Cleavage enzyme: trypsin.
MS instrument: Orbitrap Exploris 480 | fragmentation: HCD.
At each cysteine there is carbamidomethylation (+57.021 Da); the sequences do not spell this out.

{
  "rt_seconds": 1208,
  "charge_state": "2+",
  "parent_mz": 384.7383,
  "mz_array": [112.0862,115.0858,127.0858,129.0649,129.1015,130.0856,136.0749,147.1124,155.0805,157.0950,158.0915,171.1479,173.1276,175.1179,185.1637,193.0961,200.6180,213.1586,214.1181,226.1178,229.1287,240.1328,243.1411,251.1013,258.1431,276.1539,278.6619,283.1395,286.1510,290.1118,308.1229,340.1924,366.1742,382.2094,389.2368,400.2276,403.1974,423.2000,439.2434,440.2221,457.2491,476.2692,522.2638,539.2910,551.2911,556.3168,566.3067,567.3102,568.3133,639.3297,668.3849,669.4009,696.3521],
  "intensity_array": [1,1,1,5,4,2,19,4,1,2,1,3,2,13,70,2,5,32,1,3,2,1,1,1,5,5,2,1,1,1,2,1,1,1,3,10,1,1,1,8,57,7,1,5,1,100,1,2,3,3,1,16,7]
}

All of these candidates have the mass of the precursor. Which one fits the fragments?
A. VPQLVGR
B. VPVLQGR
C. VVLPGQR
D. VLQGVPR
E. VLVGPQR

Choice E, VLVGPQR.

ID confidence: 0.99
Fragment matches:
  112.0862 Imm-R-NH3
  127.0858 GP-CO internal
  129.1015 VG-CO internal
  155.0805 GP internal
  157.0950 VG internal
  158.0915 y1-NH3
  175.1179 y1
  185.1637 a2
  213.1586 b2
  226.1178 PQ internal
  229.1287 y4 2+
  278.6619 y5 2+
  283.1395 GPQ internal
  286.1510 y2-NH3
  382.2094 VGPQ internal
  400.2276 y3
  440.2221 y4-NH3
  457.2491 y4
  539.2910 y5-NH3
  556.3168 y5
  669.4009 y6